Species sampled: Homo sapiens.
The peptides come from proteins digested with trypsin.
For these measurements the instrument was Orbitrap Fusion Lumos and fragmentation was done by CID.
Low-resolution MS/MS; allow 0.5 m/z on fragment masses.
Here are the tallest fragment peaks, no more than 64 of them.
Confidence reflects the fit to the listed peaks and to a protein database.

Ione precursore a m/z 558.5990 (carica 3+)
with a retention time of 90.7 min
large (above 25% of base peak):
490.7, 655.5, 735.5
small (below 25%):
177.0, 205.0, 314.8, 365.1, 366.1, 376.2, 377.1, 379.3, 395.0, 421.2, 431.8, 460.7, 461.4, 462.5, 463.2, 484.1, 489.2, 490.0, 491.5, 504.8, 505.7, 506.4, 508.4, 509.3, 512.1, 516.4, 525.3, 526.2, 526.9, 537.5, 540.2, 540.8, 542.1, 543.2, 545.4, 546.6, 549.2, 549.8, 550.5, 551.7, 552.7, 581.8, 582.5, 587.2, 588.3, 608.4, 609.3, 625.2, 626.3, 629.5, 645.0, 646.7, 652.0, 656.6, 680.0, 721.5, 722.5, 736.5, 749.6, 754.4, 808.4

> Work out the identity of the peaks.
376.2 (y1+), 525.3 (y6++), 655.5 (y8++), 735.5 (y9++), 490.7 (y9+++), 205.0 (b2+), 365.1 (b3+), 512.1 (b4+), 625.2 (b5+), 754.4 (b6+), 552.7 (precursor-H2O+++), 366.1 (b3+ 13C), 626.3 (b5+ 13C)

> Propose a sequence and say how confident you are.
GFC[Carbamidomethyl]FLEYEDHK[TMT6plex]
Certainty: very strong

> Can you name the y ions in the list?
y1, y6, y8 and y9.

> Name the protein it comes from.
Heterogeneous nuclear ribonucleoprotein Q (SYNCRIP, O60506), residues 287 to 297; the same sequence is also encoded elsewhere (other genes: 1).

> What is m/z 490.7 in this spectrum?
What appears at m/z 490.7 is y9+++, namely the last 9 residues (CFLEYEDHK), charge 3+.

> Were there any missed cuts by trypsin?
Count: 0.